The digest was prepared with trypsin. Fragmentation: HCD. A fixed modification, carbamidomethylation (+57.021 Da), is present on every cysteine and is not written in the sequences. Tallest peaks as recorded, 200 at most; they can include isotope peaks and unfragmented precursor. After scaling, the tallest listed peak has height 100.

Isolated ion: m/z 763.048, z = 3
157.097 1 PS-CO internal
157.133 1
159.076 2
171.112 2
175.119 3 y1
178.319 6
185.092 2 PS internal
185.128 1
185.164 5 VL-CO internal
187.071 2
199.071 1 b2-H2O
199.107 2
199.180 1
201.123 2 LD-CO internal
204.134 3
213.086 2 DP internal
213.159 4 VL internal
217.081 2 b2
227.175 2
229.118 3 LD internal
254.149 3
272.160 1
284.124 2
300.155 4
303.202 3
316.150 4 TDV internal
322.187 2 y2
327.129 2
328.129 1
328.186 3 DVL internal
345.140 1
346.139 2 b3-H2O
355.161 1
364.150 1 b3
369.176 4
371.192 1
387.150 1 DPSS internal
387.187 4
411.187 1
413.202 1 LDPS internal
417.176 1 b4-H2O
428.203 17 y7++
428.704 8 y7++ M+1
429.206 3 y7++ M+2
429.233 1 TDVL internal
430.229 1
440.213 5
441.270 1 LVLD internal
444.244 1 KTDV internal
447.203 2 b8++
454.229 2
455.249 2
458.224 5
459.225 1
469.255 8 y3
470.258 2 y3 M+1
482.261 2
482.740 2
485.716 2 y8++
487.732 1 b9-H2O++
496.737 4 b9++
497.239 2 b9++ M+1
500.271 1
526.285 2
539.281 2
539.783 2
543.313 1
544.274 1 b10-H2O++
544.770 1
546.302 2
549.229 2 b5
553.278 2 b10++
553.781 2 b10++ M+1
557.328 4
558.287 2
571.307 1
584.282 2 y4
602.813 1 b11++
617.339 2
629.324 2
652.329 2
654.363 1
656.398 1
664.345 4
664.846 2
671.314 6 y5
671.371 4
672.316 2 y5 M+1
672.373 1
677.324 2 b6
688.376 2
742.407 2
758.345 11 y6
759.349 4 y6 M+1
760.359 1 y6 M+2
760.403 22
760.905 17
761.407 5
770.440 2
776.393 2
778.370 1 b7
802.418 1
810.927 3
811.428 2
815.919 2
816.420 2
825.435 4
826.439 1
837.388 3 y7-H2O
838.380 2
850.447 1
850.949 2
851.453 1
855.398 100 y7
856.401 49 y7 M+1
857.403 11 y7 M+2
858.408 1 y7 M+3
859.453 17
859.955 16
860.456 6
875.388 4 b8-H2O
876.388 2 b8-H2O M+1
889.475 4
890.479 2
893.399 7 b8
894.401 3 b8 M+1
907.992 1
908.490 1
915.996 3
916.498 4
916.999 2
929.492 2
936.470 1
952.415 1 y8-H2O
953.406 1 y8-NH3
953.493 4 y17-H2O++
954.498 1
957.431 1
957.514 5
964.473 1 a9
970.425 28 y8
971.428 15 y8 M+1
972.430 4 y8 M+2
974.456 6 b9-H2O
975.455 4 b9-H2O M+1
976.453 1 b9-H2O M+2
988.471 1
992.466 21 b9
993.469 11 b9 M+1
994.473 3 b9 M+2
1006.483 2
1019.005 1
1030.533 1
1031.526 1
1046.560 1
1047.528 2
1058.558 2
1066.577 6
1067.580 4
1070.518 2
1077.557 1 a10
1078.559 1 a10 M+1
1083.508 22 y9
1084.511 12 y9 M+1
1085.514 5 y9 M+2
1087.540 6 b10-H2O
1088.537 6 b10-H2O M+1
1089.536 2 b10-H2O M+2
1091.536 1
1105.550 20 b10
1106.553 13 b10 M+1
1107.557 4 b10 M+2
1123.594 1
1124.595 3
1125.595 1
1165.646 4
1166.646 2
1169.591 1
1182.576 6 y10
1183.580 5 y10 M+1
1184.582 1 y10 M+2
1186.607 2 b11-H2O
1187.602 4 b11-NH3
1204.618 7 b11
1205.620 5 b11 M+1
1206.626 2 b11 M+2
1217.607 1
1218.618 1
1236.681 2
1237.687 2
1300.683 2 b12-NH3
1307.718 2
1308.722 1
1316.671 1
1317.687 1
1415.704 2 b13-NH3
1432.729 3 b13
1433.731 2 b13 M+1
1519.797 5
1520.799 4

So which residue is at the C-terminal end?
The residue is arginine (R).

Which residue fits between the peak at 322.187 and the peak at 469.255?
They sit 147.068 apart, and that matches phenylalanine (F) (residue mass 147.068).

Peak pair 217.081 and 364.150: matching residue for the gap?
They sit 147.069 apart, and that matches phenylalanine (F) (residue mass 147.068).

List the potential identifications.
- ESFANKTDVLVLDPSSDFFR (almost certain)
Probable co-eluting peptide: ASLDALPTPDAAVLQHAAGWVGK (3+), giving b2 159.08, y2 204.13, b3 272.16, y3 303.20, b4 387.19, b5 458.22, y5 546.30, b6 571.31, y6 617.34, y7 688.38, y8 825.44, y10 1066.58, y11 1165.65, y12 1236.68, y13 1307.72, y15 1519.80